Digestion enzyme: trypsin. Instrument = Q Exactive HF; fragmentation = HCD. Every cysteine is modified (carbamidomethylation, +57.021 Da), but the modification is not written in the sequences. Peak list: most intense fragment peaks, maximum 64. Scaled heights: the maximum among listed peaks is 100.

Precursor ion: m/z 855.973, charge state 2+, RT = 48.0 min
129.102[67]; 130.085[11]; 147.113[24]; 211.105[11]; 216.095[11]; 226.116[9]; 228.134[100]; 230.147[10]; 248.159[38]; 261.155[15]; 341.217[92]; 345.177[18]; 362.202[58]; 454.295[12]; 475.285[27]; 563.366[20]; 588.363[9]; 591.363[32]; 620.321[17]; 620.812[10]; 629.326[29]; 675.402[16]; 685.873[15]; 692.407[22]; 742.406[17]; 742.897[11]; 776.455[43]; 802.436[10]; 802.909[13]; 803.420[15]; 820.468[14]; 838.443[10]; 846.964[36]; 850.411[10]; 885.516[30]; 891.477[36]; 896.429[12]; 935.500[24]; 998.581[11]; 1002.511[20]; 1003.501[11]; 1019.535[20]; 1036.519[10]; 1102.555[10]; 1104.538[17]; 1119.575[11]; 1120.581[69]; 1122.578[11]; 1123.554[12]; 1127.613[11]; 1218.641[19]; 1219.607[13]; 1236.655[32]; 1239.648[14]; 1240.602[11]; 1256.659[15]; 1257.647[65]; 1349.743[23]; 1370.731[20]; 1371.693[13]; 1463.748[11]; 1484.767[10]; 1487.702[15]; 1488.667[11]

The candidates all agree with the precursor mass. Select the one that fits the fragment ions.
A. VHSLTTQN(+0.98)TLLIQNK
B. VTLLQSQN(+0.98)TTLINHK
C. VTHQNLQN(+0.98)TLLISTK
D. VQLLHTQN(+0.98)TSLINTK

D

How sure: 99%
Explained peaks:
147.113	y1+
248.159	y2+
362.202	y3+
475.285	y4+
588.363	y5+
675.402	y6+
776.455	y7+
891.477	y8+
1019.535	y9+
1120.581	y10+
1257.647	y11+
629.326	y11++
1370.731	y12+
685.873	y12++
742.406	y13++
228.134	b2+
341.217	b3+
454.295	b4+
591.363	b5+
692.407	b6+
820.468	b7+
935.500	b8+
1123.554	b10+
1236.655	b11+
1349.743	b12+
129.102	y1-H2O+
130.085	y1-NH3+
230.147	y2-H2O+
345.177	y3-NH3+
1002.511	y9-NH3+
1102.555	y10-H2O+
1239.648	y11-H2O+
1240.602	y11-NH3+
620.321	y11-H2O++
620.812	y11-NH3++
211.105	b2-NH3+
1218.641	b11-H2O+
563.366	a5+
846.964	precursor-H2O++
216.095	NT internal